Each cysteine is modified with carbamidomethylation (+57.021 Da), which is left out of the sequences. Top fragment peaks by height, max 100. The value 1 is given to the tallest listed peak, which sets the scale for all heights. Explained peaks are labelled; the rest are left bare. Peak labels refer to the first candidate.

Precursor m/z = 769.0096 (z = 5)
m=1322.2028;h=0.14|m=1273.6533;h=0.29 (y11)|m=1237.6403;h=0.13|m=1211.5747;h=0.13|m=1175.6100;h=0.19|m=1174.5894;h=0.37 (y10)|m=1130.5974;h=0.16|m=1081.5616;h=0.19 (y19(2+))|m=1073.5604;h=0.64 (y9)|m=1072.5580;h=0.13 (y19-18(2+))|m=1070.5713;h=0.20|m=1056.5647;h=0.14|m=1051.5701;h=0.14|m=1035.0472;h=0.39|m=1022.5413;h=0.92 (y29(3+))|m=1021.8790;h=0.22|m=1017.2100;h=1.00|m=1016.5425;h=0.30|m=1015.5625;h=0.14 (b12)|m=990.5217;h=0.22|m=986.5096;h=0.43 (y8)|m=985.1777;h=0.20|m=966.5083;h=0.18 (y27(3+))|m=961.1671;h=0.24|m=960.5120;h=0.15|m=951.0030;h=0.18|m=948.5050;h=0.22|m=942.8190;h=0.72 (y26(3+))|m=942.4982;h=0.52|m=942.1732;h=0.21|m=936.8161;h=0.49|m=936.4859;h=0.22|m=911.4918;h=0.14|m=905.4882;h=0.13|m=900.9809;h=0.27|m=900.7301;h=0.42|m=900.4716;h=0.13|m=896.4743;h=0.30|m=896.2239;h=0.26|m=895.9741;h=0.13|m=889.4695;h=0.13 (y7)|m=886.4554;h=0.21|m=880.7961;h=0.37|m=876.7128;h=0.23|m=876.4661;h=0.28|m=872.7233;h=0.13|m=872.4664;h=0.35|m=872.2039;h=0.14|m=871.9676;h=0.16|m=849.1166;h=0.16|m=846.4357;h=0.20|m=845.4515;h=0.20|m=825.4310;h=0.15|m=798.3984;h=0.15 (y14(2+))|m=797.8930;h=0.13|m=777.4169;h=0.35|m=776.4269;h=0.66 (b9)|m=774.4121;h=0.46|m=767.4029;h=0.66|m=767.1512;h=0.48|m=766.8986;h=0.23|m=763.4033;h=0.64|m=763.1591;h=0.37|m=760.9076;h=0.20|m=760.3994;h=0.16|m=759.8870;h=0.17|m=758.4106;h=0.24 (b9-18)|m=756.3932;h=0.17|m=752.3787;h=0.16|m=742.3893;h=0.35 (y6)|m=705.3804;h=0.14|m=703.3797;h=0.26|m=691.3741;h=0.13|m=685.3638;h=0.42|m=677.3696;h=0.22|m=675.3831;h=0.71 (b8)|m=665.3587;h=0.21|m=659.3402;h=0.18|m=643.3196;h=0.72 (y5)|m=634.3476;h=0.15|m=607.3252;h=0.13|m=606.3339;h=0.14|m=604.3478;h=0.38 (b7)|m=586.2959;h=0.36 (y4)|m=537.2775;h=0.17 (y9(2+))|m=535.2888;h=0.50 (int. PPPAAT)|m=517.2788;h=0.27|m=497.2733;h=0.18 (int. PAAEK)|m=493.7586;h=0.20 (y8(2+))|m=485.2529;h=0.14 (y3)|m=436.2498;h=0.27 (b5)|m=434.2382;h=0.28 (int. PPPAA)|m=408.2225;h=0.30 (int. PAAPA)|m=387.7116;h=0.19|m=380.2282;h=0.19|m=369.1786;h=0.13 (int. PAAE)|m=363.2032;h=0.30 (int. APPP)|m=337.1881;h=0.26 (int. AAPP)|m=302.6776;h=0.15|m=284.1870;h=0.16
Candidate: VAAPPPAATPAAPAPAAEKPVEKP[Oxidation]GHQVTSPFVGTFYR [0.10]; or VAAPPPAATP[Oxidation]AAPAPAAEKPVEKPGHQVTSPFVGTFYR [0.10]; or VAAPPPAATPAAP[Oxidation]APAAEKPVEKPGHQVTSPFVGTFYR [0.10]; or VAAPPPAATPAAPAP[Oxidation]AAEKPVEKPGHQVTSPFVGTFYR [0.10]
The peaks do not settle the modification site.
Precursor neutral mass: 3840.012 Da

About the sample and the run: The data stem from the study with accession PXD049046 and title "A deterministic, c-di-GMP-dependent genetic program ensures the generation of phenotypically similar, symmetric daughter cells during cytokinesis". The sample was obtained from Myxococcus xanthus. Sample details: material: cells; treatment: biotin 100 µM and cephalexin 35 µg/ml; time: 4 h; medium: 1% CTT liquid medium; extract: streptavidin enrichment of biotinylated proteins, on-bead tryptic digest. Digestion enzyme: trypsin. The fragmentation method was HCD, and the measurements were made on Orbitrap Exploris 480.